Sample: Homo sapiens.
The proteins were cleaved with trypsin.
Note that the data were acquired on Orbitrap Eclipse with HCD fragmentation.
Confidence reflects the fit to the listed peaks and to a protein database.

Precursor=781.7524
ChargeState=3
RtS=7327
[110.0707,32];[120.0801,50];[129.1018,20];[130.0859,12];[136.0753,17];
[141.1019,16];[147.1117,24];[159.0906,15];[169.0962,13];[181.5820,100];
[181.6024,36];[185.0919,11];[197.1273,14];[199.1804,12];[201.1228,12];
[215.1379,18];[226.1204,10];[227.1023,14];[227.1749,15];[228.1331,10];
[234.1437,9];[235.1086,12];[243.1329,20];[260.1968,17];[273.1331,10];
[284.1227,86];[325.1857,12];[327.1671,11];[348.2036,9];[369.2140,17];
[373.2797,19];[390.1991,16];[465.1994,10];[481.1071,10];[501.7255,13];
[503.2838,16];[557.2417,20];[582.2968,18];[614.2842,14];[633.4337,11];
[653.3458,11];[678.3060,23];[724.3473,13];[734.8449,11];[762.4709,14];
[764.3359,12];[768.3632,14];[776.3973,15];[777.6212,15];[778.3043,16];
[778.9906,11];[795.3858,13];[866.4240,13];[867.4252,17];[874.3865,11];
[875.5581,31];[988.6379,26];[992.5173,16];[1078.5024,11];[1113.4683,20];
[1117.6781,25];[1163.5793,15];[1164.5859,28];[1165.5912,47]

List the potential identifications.
PLHYAADC[Carbamidomethyl]GQLEILEFLLLK (0.99)

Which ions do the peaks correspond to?
H immonium = 110.0707 | F immonium = 120.0801 | y1-18 = 129.1018 | y1-17 = 130.0859 | Y immonium = 136.0753 | y1 = 147.1117 | y2 = 260.1968 | b3 = 348.2036 | y3 = 373.2797 | int LEF = 390.1991 | int ILEF = 503.2838 | b10^2 = 557.2417 | b5 = 582.2968 | y5 = 633.4337 | b6 = 653.3458 | b12^2 = 678.3060 | b13^2 = 734.8449 | y6 = 762.4709 | b7 = 768.3632 | y7 = 875.5581 | y8 = 988.6379 | b10 = 1113.4683 | y9 = 1117.6781

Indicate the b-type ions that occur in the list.
b3, b5, b6, b7, b10, b12 and b13.

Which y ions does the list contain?
y1, y2, y3, y5, y6, y7, y8 and y9.

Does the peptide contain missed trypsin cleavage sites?
It has none.

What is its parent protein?
Myotrophin (MTPN, P58546), residues 38 to 57.